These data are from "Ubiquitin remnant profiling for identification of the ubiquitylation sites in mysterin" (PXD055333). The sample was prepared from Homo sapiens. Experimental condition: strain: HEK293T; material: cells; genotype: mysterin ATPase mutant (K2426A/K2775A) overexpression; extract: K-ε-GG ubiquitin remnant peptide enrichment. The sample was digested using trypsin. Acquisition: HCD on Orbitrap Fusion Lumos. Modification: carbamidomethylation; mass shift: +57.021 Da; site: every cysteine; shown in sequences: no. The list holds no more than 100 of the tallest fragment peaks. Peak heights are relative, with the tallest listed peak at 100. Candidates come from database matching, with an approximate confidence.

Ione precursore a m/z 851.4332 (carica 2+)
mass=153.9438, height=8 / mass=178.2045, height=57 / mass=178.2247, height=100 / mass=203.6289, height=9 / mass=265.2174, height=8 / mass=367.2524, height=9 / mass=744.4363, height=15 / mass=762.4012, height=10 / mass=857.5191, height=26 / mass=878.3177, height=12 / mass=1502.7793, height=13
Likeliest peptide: (-17.03)-QM(+15.99)ADTGK(+114.04)LNTLLQR, 60%; other, 40%
Labelled peaks: {"y6+": 744.4363, "y7+": 857.5191}